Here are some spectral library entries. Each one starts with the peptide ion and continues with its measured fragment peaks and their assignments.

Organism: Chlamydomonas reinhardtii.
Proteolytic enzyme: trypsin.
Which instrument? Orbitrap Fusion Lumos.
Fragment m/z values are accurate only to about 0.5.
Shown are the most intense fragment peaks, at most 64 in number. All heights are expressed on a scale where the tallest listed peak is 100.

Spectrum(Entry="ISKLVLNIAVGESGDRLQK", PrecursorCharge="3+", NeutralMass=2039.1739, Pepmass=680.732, mz=np.array([159.0, 171.1, 173.1, 183.1, 185.2, 187.1, 201.2, 213.2, 216.1, 228.2, 283.1, 284.1, 299.2, 301.2, 311.2, 327.2, 329.3, 341.2, 355.2, 384.8, 398.2, 402.3, 412.3, 424.3, 428.4, 442.2, 494.2, 495.2, 511.4, 541.4, 544.4, 638.4, 654.4, 659.4, 716.5, 717.5, 751.5, 752.5, 768.5, 769.4, 770.3, 803.4, 804.5, 814.5, 815.4, 861.4, 881.5, 882.5, 913.6, 914.5, 932.5, 933.4, 960.6, 971.5, 972.5, 989.5, 990.5, 991.5, 1088.6, 1089.6, 1090.5, 1159.7, 1160.6, 1161.6]), h=np.array([11, 13, 9, 10, 14, 10, 14, 10, 24, 22, 10, 8, 9, 9, 11, 17, 10, 9, 8, 9, 8, 9, 13, 14, 9, 17, 9, 14, 10, 10, 21, 12, 9, 11, 13, 9, 12, 9, 35, 12, 9, 36, 14, 20, 22, 15, 9, 10, 18, 14, 16, 9, 10, 10, 16, 100, 47, 13, 45, 22, 11, 35, 14, 8]), label=["", "", "a2", "b2-H2O", "", "", "b2", "", "", "", "", "", "", "a3", "b3-H2O", "", "b3", "", "", "b7 2+", "", "y7 2+", "", "b4-H2O", "", "", "", "y9 2+", "", "b5", "y4", "", "", "y5", "y6", "", "b7-NH3", "", "b7", "b7 isotope", "", "y7", "y7 isotope", "", "", "", "", "", "", "", "y8", "y8 isotope", "", "", "y9-NH3", "y9", "y9 isotope", "", "y10", "y10 isotope", "", "y11", "y11 isotope", ""])
Match confidence: 99%

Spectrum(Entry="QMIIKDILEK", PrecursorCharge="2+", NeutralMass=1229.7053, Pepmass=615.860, mz=np.array([120.0, 129.1, 130.0, 136.0, 147.0, 167.0, 169.1, 184.1, 185.2, 197.2, 199.1, 201.2, 212.1, 213.1, 214.1, 215.2, 225.1, 227.1, 232.2, 242.2, 243.1, 244.2, 258.2, 260.1, 272.2, 276.2, 328.2, 347.2, 355.2, 356.2, 357.3, 373.2, 389.3, 393.3, 468.2, 470.2, 471.4, 486.2, 502.4, 583.3, 584.3, 585.4, 599.4, 603.0, 606.9, 607.3, 607.8, 608.2, 610.4, 637.3, 686.3, 712.4, 721.4, 722.3, 745.5, 746.4, 825.5, 842.5, 858.5, 859.6, 907.5, 971.5, 972.4, 1102.9]), h=np.array([16, 62, 58, 31, 36, 50, 48, 46, 60, 21, 16, 29, 33, 62, 45, 23, 15, 19, 52, 63, 39, 21, 29, 22, 17, 36, 19, 19, 49, 28, 23, 49, 16, 21, 28, 45, 25, 26, 49, 34, 37, 20, 40, 16, 46, 56, 27, 27, 23, 20, 16, 50, 33, 15, 100, 25, 47, 19, 67, 36, 37, 71, 21, 21]), label=["", "y1-H2O", "", "", "y1", "", "", "", "", "", "", "", "", "", "", "", "", "", "a2", "b2-H2O", "", "", "y2-H2O", "b2", "", "y2", "", "", "b3-H2O", "", "", "b3", "y3", "", "b4-H2O", "", "", "b4", "y4", "", "", "", "", "", "", "prec-H2O 2+", "", "", "", "", "", "", "", "", "y6", "y6 isotope", "", "b7", "y7", "y7 isotope", "", "y8", "y8 isotope", ""])
Match confidence: 99%